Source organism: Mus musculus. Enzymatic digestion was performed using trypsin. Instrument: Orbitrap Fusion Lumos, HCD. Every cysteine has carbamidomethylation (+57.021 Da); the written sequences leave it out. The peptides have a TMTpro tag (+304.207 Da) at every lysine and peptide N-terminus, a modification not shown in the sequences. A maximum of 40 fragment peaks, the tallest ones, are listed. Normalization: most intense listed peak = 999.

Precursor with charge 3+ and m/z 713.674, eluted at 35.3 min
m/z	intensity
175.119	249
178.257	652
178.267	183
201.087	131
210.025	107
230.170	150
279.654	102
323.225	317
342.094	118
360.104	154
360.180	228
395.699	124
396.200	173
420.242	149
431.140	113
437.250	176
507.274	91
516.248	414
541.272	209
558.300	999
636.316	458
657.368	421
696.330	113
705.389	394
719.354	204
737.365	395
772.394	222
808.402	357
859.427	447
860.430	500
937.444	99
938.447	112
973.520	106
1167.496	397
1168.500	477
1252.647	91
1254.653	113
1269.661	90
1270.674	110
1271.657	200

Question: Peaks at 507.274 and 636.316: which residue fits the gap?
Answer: A gap of 129.042 fits glutamate (E), residue mass 129.043.

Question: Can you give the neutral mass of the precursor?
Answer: Result 2138.000 Da; calc: (m/z − 1.00728) × 3.

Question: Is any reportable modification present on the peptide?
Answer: No reportable modification.

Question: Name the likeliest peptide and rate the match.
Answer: DSETAEDDISDVPGTQR [0.99]

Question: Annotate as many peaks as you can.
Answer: {"175.119": "y1", "201.087": "internal AE", "279.654": "y5²⁺", "342.094": "internal EDD-H2O", "360.104": "internal EDD", "420.242": "b1", "431.140": "internal AEDD", "507.274": "b2", "541.272": "y5-NH3", "558.300": "y5", "636.316": "b3", "657.368": "y6", "719.354": "b4-H2O", "737.365": "b4", "772.394": "y7", "808.402": "b5", "859.427": "y8", "937.444": "b6", "938.447": "b6 isotope", "1167.496": "b8", "1168.500": "b8 isotope"}

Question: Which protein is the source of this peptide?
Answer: Striated muscle-specific serine/threonine-protein kinase (Speg, Q62407), residues 132 to 148.

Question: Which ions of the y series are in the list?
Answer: y1, y5, y6, y7 and y8.